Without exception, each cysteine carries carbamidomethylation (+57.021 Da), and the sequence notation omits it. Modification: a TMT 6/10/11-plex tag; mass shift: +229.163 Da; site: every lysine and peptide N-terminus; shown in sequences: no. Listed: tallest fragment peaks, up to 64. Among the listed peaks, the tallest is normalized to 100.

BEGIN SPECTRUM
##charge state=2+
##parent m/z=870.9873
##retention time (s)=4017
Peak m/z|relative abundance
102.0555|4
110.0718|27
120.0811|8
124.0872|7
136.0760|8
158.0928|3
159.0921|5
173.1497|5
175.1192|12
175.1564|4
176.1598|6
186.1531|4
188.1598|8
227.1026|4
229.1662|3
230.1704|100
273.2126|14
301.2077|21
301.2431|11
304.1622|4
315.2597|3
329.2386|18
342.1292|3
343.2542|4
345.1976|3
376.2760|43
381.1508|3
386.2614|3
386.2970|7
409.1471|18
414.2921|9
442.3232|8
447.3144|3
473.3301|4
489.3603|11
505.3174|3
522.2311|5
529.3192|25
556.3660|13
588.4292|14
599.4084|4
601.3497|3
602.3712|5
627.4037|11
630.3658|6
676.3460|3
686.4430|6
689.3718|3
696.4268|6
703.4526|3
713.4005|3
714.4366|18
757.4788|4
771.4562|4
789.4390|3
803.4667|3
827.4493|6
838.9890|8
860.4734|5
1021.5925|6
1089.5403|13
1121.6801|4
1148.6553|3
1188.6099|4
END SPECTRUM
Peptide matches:
1) ALDTM[+15.9949]NFDVIK	0.99
Modified residues: oxidation on M5
Formula: C72[13C]8H131N15[15N]2O23S
Theoretical neutral mass: 1739.9534 Da
Precursor mass error: +3.8 ppm
Intensity explained: 52%
Bonds covered: 8 of 10
Precursor neutral mass: 1739.960 Da
What each peak is: 230.17 = whole tag | 376.28 = y1 | 529.32 = b3 | 301.21 = b1 | 588.43 = y3 | 273.21 = a1 | 1089.54 = b8-CH4SO | 489.36 = y2 | 414.29 = b2 | 838.99 = parent-CH4SO++ | 120.08 = Imm-F | 386.30 = a2 | 630.37 = b4 | 827.45 = b6-CH4SO | 602.37 = a4 | 1188.61 = b9-CH4SO | 703.45 = y4 | 713.40 = b5-CH4SO | 1148.66 = y8-CH4SO

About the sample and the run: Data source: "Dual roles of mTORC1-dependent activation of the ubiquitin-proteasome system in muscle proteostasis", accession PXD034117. The sample was sourced from Mus musculus. Recorded for this sample: material: skeletal muscle. Cleaved with trypsin. Recorded on Q Exactive HF.